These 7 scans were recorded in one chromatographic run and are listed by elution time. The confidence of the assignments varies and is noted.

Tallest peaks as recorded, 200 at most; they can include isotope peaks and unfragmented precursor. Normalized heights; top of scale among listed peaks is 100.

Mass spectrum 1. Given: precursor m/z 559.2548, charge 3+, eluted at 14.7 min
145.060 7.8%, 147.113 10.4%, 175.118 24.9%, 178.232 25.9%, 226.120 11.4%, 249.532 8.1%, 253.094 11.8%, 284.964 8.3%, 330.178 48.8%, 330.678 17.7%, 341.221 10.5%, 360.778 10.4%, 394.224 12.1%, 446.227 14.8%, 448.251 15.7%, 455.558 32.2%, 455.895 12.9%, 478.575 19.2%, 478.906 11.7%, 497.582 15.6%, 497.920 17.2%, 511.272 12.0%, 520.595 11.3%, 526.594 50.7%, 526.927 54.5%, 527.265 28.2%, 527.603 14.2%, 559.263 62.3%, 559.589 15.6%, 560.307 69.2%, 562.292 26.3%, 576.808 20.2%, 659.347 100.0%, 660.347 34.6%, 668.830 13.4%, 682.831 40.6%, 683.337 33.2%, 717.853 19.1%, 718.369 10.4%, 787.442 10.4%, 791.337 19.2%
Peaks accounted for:
* 175.118 = y1 +R
* 448.251 = y4 +ATT
* 562.292 = y5 +N
* 659.347 = y6 +P
* 330.178 = y6²⁺
* 787.442 = y7 +K
* 394.224 = y7²⁺
* 576.808 = y10²⁺ +HDL
* 145.060 = b2 +SG
* 668.830 = y12-H3PO4²⁺
* 791.337 = b8-H3PO4
* 526.594 = parent-H3PO4³⁺
* 253.094 = internal DH
* 330.678 = y6²⁺ iso1
* 526.927 = parent-H3PO4³⁺ iso1
* 527.265 = parent-H3PO4³⁺ iso2
* 527.603 = parent-H3PO4³⁺ iso3
* 660.347 = y6 iso1
Assignment: SGPS(ph)DHDLKPNATTR
ID confidence: fairly confident
Calculated mass: 1674.7363 Da

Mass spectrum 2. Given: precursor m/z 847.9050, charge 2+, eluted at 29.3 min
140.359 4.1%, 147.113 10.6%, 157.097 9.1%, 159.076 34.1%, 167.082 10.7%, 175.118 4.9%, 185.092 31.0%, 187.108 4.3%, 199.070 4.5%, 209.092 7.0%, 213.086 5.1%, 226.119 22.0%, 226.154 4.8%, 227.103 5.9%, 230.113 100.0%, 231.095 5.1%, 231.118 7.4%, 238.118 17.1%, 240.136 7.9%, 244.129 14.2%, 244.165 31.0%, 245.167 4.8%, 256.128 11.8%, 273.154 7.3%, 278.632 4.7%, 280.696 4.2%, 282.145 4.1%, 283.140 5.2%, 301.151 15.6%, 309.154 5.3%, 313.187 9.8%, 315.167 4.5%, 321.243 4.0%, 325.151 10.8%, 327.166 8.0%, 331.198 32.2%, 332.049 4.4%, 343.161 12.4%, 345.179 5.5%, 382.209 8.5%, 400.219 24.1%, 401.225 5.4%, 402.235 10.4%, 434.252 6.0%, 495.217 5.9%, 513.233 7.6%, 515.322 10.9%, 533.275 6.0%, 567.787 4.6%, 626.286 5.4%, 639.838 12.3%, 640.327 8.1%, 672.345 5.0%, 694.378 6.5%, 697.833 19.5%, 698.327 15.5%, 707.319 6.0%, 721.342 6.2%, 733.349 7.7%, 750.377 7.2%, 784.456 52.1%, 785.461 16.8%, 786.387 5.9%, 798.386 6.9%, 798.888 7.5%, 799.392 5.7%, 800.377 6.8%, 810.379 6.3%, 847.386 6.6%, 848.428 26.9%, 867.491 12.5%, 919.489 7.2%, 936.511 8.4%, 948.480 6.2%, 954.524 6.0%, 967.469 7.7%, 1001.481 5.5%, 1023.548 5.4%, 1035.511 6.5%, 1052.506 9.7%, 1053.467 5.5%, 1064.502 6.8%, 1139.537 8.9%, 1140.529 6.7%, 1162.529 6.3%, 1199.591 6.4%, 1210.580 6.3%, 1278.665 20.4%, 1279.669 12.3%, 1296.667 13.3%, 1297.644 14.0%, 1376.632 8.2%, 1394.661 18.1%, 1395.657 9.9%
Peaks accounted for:
* 147.113 = y1 +K
* 244.165 = y2 +P
* 331.198 = y3 +S
* 402.235 = y4 +A
* 515.322 = y5 +I
* 784.456 = y8 +PTA
* 1052.506 = y10 +ST(ph)
* 1139.537 = y11 +S
* 1210.580 = y12 +A
* 1394.661 = y14 +PS
* 697.833 = y14²⁺
* 733.349 = y15²⁺ +A
* 159.076 = b2 +SA
* 230.113 = b3 +A
* 301.151 = b4 +A
* 226.154 = y2-H2O
* 313.187 = y3-H2O
* 867.491 = y9-H3PO4
* 434.252 = y9-H3PO4²⁺
* 954.524 = y10-H3PO4
* 1296.667 = y14-H3PO4
* 1376.632 = y14-H2O
* 283.140 = b4-H2O
* 273.154 = a4
* 157.097 = internal PS-CO
* 167.082 = internal PS-H2O
* 185.092 = internal PS
* 238.118 = internal APS-H2O
* 240.136 = internal AAP
* 256.128 = internal APS
* 327.166 = internal AAPS
* 343.161 = internal PSAS
* 231.118 = b3 iso1
* 245.167 = y2 iso1
* 785.461 = y8 iso1
* 1395.657 = y14 iso1
Assignment: SAAAPSASST(ph)PTAIASPK
ID confidence: fairly confident
Calculated mass: 1693.7924 Da

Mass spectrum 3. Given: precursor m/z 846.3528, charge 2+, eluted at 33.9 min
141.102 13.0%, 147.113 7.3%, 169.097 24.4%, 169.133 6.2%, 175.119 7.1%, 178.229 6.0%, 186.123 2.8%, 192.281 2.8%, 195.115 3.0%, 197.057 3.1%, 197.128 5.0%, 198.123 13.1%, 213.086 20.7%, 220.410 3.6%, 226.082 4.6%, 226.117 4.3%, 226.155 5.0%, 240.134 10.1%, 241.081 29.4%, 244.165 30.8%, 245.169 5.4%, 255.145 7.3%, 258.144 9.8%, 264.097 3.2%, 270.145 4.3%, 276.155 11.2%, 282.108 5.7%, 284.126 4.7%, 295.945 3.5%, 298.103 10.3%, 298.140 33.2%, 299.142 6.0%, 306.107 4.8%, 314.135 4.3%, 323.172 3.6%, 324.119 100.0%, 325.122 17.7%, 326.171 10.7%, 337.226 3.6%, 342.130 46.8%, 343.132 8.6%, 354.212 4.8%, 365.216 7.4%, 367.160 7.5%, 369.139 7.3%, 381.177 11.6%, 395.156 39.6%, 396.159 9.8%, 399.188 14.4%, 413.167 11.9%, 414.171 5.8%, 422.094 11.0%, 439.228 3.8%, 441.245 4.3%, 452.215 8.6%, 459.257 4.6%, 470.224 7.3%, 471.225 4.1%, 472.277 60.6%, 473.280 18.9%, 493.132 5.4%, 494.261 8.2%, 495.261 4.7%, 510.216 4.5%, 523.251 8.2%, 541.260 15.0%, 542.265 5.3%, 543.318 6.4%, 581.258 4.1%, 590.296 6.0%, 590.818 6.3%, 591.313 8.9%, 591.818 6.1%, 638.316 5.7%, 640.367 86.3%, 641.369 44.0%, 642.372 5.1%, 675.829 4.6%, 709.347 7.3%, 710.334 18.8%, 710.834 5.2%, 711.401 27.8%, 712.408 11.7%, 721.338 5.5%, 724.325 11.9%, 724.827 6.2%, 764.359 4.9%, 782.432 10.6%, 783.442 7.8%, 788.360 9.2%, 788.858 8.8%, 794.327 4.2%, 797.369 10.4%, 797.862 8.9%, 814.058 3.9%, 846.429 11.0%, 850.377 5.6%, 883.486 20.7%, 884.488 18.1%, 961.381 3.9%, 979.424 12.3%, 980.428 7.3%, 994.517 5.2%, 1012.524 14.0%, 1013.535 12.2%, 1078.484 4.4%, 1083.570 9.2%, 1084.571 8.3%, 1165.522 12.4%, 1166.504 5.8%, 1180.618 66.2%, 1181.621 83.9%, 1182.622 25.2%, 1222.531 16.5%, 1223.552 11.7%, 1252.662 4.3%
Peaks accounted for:
* 147.113 = y1 +K
* 244.165 = y2 +P
* 459.257 = y4 +SQ
* 590.296 = y5 +M
* 721.338 = y6 +M
* 850.377 = y7 +E
* 979.424 = y8 +E
* 1078.484 = y9 +V
* 1165.522 = y10 +S
* 1222.531 = y11 +G
* 675.829 = y12²⁺ +K
* 226.155 = y2-H2O
* 354.212 = y3-H2O
* 441.245 = y4-H2O
* 710.334 = y13-H2O²⁺
* 797.369 = parent-H3PO4²⁺
* 245.169 = y2 iso1
* 710.834 = y13-H2O²⁺ iso1
* 980.428 = y8 iso1
Assignment: S(ph)SSKGSVEEMMSQPK
ID confidence: leaning
Could also be: SSS(ph)KGSVEEMMSQPK (doubtful)
The doubt is over which residue is modified.

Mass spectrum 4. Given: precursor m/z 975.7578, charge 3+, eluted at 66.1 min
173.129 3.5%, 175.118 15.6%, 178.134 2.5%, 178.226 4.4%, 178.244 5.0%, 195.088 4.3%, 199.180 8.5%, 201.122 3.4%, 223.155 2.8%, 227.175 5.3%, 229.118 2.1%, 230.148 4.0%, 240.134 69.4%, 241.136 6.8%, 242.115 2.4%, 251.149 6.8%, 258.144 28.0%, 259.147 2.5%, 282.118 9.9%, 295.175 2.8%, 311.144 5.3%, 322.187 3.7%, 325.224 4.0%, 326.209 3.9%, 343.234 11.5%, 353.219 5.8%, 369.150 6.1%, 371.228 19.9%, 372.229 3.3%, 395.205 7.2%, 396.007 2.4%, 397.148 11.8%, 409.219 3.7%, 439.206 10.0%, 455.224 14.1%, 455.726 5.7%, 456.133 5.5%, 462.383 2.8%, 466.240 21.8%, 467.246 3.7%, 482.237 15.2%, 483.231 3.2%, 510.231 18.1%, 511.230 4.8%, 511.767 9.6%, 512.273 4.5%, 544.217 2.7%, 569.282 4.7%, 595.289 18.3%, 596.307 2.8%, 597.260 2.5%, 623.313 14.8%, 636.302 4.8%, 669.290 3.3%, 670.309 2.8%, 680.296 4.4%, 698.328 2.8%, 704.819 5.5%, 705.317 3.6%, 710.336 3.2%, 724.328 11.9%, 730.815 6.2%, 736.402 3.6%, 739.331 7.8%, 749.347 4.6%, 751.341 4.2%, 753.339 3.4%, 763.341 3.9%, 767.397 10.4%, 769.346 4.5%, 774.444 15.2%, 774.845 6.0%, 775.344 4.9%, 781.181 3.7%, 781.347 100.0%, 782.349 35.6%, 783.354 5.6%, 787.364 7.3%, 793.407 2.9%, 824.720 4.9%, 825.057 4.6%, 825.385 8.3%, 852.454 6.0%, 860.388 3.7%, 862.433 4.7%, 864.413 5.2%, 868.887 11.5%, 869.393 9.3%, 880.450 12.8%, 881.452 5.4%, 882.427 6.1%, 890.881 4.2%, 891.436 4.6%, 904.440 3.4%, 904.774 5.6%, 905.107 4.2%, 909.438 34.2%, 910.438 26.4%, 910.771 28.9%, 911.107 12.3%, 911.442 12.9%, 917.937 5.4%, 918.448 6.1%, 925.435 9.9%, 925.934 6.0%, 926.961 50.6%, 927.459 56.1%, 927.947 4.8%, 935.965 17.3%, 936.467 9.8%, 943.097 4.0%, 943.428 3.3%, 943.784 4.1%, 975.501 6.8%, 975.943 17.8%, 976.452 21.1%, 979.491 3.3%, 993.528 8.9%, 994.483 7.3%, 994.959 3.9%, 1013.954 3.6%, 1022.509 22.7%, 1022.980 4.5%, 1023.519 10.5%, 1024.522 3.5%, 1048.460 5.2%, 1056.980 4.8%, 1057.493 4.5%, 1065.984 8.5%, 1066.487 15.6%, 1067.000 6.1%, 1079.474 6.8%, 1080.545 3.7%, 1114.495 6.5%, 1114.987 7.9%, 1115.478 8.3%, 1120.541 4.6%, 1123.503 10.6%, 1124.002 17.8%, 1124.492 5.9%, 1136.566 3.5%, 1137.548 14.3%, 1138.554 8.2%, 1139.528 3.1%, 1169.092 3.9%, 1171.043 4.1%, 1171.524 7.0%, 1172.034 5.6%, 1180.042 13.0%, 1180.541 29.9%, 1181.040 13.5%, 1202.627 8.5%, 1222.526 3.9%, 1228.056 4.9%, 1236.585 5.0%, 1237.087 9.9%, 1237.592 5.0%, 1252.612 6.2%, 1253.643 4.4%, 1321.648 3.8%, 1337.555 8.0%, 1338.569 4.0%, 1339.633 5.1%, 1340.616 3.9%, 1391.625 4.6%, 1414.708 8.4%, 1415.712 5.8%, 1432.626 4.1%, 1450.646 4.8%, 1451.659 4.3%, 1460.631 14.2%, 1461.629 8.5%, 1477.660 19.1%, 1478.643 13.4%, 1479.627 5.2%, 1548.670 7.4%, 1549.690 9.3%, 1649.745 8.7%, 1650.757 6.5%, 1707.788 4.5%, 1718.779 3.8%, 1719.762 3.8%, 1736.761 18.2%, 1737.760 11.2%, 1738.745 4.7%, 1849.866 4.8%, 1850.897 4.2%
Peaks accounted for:
* 175.118 = y1 +R
* 322.187 = y2 +F
* 409.219 = y3 +S
* 466.240 = y4 +G
* 595.289 = y5 +E
* 724.328 = y6 +E
* 781.347 = y7 +G
* 909.438 = y8 +K
* 455.224 = y8²⁺
* 511.767 = y9²⁺ +L
* 1137.548 = y10 +D
* 569.282 = y10²⁺
* 670.309 = y12²⁺ +SD
* 258.144 = b3 +GSI
* 371.228 = b4 +I
* 880.450 = b9
* 993.528 = b10 +L
* 710.336 = b14²⁺
* 763.341 = y7-H2O
* 891.436 = y8-H2O
* 704.819 = y13-H3PO4²⁺
* 240.134 = b3-H2O
* 353.219 = b4-H2O
* 862.433 = b9-H2O
* 230.148 = a3
* 343.234 = a4
* 852.454 = a9
* 943.097 = parent-H3PO4³⁺
* 282.118 = internal SGH
* 395.205 = internal SGHL
* 397.148 = internal DSGH
* 241.136 = b3-H2O iso1
* 259.147 = b3 iso1
* 372.229 = b4 iso1
* 455.726 = y8²⁺ iso1
* 467.246 = y4 iso1
* 512.273 = y9²⁺ iso1
* 705.317 = y13-H3PO4²⁺ iso1
* 782.349 = y7 iso1
* 783.354 = y7 iso2
* 881.452 = b9 iso1
* 910.438 = y8 iso1
* 911.442 = y8 iso2
* 943.428 = parent-H3PO4³⁺ iso1
* 1138.554 = y10 iso1
Assignment: GSIILDSGHLSTAS(ph)S(ph)SDDLKGEEGSFR
ID confidence: doubtful
Could also be: GSIILDSGHLS(ph)TASS(ph)SDDLKGEEGSFR (doubtful); GSIILDSGHLSTAS(ph)SS(ph)DDLKGEEGSFR (doubtful); GSIILDSGHLST(ph)ASS(ph)SDDLKGEEGSFR (doubtful)
The doubt is over which residue is modified.

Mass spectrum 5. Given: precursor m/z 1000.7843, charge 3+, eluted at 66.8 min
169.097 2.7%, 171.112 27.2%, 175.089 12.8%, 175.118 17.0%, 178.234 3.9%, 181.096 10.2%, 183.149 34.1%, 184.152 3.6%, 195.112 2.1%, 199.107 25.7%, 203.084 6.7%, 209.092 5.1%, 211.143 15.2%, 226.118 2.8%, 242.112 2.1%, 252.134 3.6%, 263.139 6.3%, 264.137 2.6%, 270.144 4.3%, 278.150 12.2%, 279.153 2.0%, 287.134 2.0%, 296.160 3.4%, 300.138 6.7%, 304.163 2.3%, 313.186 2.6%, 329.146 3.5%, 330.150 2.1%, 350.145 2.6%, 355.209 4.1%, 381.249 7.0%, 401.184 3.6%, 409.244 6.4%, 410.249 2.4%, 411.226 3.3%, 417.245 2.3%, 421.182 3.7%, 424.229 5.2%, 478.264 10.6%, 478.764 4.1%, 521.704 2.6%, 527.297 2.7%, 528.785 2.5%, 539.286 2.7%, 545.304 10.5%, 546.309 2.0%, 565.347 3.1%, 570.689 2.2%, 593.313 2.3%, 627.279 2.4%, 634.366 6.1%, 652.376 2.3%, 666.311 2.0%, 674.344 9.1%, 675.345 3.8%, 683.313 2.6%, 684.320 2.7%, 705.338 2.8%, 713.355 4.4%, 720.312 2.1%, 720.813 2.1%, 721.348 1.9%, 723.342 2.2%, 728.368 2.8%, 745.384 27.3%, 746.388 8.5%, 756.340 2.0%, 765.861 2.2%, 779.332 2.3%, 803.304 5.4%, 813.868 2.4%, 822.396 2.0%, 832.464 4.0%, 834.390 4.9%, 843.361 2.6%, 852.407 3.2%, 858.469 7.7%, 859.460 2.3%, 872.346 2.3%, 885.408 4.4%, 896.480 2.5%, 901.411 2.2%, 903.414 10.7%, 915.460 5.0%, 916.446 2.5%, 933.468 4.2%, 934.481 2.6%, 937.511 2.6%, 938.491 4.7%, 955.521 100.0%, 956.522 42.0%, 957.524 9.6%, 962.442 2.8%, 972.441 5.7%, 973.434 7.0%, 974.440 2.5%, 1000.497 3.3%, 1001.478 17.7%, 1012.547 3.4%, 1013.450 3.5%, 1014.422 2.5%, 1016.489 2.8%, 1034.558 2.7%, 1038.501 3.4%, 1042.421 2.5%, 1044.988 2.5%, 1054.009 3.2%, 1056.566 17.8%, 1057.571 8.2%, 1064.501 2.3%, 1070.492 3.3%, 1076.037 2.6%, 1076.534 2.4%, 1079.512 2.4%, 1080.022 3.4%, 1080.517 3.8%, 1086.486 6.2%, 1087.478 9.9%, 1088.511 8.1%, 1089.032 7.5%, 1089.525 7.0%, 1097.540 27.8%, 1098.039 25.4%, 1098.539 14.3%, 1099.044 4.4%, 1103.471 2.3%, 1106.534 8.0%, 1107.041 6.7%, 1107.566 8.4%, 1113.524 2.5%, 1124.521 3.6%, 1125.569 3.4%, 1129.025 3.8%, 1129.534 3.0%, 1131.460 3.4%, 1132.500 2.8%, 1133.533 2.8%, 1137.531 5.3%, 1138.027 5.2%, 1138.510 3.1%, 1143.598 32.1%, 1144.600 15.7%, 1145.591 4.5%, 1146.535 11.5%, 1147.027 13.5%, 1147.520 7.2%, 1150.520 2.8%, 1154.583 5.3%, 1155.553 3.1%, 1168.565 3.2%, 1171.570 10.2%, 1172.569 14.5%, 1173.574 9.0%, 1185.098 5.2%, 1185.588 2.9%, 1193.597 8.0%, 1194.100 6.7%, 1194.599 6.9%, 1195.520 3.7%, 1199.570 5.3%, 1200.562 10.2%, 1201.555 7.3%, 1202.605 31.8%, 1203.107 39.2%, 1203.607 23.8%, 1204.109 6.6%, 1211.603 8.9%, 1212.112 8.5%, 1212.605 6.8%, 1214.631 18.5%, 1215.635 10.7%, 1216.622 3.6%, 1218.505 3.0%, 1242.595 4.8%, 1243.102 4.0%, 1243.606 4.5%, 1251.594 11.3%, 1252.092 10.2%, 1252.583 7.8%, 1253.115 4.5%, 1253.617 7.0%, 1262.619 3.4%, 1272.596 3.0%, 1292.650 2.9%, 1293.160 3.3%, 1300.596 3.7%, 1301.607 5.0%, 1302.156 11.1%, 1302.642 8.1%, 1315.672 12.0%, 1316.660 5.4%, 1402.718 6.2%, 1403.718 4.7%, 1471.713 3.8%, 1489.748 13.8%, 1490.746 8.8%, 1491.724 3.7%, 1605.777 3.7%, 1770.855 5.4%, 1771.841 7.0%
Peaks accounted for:
* 175.118 = y1 +R
* 304.163 = y2 +E
* 417.245 = y3 +I
* 545.304 = y4 +Q
* 674.344 = y5 +E
* 745.384 = y6 +A
* 858.469 = y7 +I
* 955.521 = y8 +P
* 478.264 = y8²⁺
* 1056.566 = y9 +T
* 528.785 = y9²⁺
* 1143.598 = y10 +S
* 1214.631 = y11 +A
* 1315.672 = y12 +T
* 1402.718 = y13 +S
* 1489.748 = y14 +S
* 1195.520 = y21²⁺
* 1300.596 = y23²⁺ +PI
* 203.084 = b2 +MA
* 300.138 = b3 +P
* 401.184 = b4 +T
* 287.134 = y2-NH3
* 527.297 = y4-H2O
* 937.511 = y8-H2O
* 938.491 = y8-NH3
* 1770.855 = y17-H3PO4
* 1146.535 = y21-H3PO4²⁺
* 1251.594 = y23-H3PO4²⁺
* 593.313 = b6-H2O
* 1014.422 = b19-H2O²⁺
* 175.089 = a2
* 169.097 = internal AP
* 171.112 = internal PT-CO
* 181.096 = internal PT-H2O
* 183.149 = internal PI-CO
* 199.107 = internal PT
* 211.143 = internal PI
* 252.134 = internal APT-H2O
* 270.144 = internal APT
* 278.150 = internal PTP-H2O
* 296.160 = internal PTP
* 329.146 = internal AEQ
* 355.209 = internal PTR
* 409.244 = internal PTPI
* 411.226 = internal PIAE
* 539.286 = internal PIAEQ
* 565.347 = internal PIPTR
* 184.152 = internal PI-CO iso1
* 279.153 = internal PTP-H2O iso1
* 410.249 = internal PTPI iso1
* 478.764 = y8²⁺ iso1
* 546.309 = y4 iso1
* 675.345 = y5 iso1
* 746.388 = y6 iso1
* 956.522 = y8 iso1
* 957.524 = y8 iso2
* 1057.571 = y9 iso1
* 1144.600 = y10 iso1
* 1147.027 = y21-H3PO4²⁺ iso1
* 1147.520 = y21-H3PO4²⁺ iso2
* 1215.635 = y11 iso1
* 1252.092 = y23-H3PO4²⁺ iso1
* 1252.583 = y23-H3PO4²⁺ iso2
* 1403.718 = y13 iso1
* 1490.746 = y14 iso1
Assignment: MAPTPIPTRS(ph)PS(ph)DSSTASTPIAEQIER
ID confidence: tentative
Could also be: MAPTPIPT(ph)RS(ph)PSDSSTASTPIAEQIER (doubtful); MAPTPIPT(ph)RSPS(ph)DSSTASTPIAEQIER (doubtful)
The doubt is over which residue is modified.

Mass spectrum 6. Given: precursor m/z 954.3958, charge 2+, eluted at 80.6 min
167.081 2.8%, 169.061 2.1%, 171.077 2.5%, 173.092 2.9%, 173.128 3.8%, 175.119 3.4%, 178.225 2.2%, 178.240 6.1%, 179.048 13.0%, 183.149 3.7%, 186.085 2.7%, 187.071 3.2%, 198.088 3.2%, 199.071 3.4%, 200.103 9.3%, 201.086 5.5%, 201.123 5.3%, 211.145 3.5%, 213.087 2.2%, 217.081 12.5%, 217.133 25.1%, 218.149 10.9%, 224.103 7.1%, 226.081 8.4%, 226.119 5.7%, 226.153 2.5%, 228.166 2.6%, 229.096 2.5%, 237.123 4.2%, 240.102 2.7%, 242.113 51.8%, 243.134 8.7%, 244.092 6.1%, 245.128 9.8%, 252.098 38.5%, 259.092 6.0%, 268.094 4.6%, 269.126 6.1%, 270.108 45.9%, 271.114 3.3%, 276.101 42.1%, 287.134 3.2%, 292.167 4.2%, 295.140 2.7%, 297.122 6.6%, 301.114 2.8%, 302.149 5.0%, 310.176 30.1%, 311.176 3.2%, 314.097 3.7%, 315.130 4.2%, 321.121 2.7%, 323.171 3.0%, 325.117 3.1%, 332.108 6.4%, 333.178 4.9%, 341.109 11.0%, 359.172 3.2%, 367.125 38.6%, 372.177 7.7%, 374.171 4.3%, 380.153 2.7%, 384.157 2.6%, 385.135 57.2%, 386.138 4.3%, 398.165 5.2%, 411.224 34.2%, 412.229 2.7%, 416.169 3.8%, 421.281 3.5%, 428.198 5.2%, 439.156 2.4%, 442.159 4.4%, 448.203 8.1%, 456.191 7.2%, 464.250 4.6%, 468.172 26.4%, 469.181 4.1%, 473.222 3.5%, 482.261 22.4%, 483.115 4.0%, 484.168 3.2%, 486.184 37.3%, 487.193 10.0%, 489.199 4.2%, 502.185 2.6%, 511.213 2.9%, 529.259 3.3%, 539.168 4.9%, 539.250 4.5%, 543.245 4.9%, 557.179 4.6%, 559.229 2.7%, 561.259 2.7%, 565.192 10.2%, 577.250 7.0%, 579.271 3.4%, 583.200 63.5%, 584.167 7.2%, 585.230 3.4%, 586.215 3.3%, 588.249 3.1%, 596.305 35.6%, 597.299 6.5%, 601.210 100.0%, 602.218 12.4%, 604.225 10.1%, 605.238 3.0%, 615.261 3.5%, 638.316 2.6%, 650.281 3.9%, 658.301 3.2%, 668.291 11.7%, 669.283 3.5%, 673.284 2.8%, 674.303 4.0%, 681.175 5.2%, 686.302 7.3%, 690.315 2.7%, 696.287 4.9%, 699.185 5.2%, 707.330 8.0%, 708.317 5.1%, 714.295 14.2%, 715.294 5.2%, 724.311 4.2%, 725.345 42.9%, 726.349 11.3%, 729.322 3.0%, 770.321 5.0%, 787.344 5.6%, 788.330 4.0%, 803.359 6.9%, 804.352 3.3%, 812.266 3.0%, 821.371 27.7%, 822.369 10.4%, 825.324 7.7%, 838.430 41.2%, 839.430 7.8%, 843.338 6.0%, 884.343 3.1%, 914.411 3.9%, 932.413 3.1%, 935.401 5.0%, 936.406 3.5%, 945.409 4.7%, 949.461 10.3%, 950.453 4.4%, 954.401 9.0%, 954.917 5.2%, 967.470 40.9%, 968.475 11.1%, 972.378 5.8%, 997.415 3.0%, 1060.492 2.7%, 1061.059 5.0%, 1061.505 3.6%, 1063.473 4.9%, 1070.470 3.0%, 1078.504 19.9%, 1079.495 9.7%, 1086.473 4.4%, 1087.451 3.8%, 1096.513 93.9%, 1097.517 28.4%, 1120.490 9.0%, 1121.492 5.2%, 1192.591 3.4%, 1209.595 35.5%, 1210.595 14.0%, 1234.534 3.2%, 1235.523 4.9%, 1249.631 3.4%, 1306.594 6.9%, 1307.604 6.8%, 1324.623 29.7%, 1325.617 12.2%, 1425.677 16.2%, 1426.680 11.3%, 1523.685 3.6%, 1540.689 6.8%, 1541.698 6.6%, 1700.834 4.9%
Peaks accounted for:
* 310.176 = y2 +YK
* 411.224 = y3 +T
* 482.261 = y4 +A
* 596.305 = y5 +N
* 725.345 = y6 +E
* 838.430 = y7 +L
* 967.470 = y8 +E
* 1096.513 = y9 +E
* 1209.595 = y10 +I
* 1324.623 = y11 +D
* 1425.677 = y12 +T
* 1540.689 = y13 +D
* 821.371 = y14²⁺ +T
* 483.115 = b4
* 584.167 = b5 +T
* 699.185 = b6 +D
* 812.266 = b7 +I
* 292.167 = y2-H2O
* 464.250 = y4-H2O
* 579.271 = y5-NH3
* 707.330 = y6-H2O
* 708.317 = y6-NH3
* 949.461 = y8-H2O
* 1078.504 = y9-H2O
* 1523.685 = y13-NH3
* 169.061 = b2-H3PO4
* 270.108 = b3-H3PO4
* 385.135 = b4-H3PO4
* 486.184 = b5-H3PO4
* 601.210 = b6-H3PO4
* 681.175 = b6-H2O
* 714.295 = b7-H3PO4
* 843.338 = b8-H3PO4
* 972.378 = b9-H3PO4
* 173.092 = internal AT
* 186.085 = internal NA
* 199.071 = internal TD-H2O
* 217.081 = internal TD
* 226.081 = internal EN-H2O
* 243.134 = internal IE
* 244.092 = internal EN
* 259.092 = internal EE
* 269.126 = internal NAT-H2O
* 287.134 = internal NAT
* 297.122 = internal ENA-H2O
* 314.097 = internal DTD-H2O
* 315.130 = internal ENA
* 332.108 = internal DTD
* 372.177 = internal IEE
* 271.114 = b3-H3PO4 iso1
* 386.138 = b4-H3PO4 iso1
* 412.229 = y3 iso1
* 602.218 = b6-H3PO4 iso1
* 715.294 = b7-H3PO4 iso1
* 726.349 = y6 iso1
* 839.430 = y7 iso1
* 968.475 = y8 iso1
* 1097.517 = y9 iso1
* 1210.595 = y10 iso1
* 1325.617 = y11 iso1
* 1426.680 = y12 iso1
* 1541.698 = y13 iso1
Assignment: (ac)-GS(ph)TDTDIEELENATYK
ID confidence: fairly confident
Could also be: (ac)-GST(ph)DTDIEELENATYK (doubtful)
The doubt is over which residue is modified.
Calculated mass: 1906.7721 Da

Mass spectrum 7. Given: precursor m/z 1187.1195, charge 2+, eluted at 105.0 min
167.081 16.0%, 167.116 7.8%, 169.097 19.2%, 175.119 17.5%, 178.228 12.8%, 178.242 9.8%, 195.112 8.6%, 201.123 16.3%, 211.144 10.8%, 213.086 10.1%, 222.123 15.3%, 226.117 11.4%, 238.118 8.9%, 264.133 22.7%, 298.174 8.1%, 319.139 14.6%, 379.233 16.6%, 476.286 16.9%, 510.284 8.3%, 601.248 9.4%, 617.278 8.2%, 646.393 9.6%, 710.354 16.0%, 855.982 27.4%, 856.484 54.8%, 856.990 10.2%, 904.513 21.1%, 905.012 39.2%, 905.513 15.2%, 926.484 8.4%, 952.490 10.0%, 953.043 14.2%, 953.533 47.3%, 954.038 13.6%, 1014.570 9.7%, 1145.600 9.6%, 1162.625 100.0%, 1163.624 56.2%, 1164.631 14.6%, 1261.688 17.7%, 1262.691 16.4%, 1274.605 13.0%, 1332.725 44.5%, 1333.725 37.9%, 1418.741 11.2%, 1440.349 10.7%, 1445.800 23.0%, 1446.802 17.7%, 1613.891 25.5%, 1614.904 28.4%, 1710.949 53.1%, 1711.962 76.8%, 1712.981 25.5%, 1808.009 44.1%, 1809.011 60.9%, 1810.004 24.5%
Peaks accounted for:
* 175.119 = y1 +R
* 710.354 = y6
* 952.490 = y8 +LE
* 1162.625 = y10 +PL
* 1261.688 = y11 +V
* 1332.725 = y12 +A
* 1445.800 = y13 +I
* 1613.891 = y15 +PA
* 1710.949 = y16 +P
* 855.982 = y16²⁺
* 1808.009 = y17 +P
* 904.513 = y17²⁺
* 953.043 = y18²⁺ +P
* 201.123 = b2 +LS
* 1145.600 = y10-NH3
* 1014.570 = b11-H3PO4
* 167.116 = internal PP-CO
* 169.097 = internal PA
* 195.112 = internal PP
* 211.144 = internal PL
* 379.233 = internal PPAI
* 476.286 = internal PPPAI
* 856.484 = y16²⁺ iso1
* 856.990 = y16²⁺ iso2
* 905.012 = y17²⁺ iso1
* 905.513 = y17²⁺ iso2
* 1163.624 = y10 iso1
* 1164.631 = y10 iso2
* 1262.691 = y11 iso1
* 1333.725 = y12 iso1
* 1446.802 = y13 iso1
* 1614.904 = y15 iso1
* 1711.962 = y16 iso1
* 1809.011 = y17 iso1
* 1810.004 = y17 iso2
Assignment: LSTS(ph)PPPPAIAVPLLEMGFSLR
ID confidence: tentative
Could also be: LST(ph)SPPPPAIAVPLLEMGFSLR (doubtful)
The doubt is over which residue is modified.

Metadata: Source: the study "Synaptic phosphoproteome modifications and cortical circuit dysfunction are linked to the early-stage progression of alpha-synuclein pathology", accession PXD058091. Organism(s): Mus musculus. Conditions of this sample: strain: C57; material: sensorimotor cortex homogenate; treatment: alpha-synuclein preformed fibrils; time: 3 months post-injection; extract: phosphopeptide enrichment (PolyMAC). Proteolytic enzyme: trypsin. Recorded with HCD fragmentation (instrument: Orbitrap Fusion Lumos).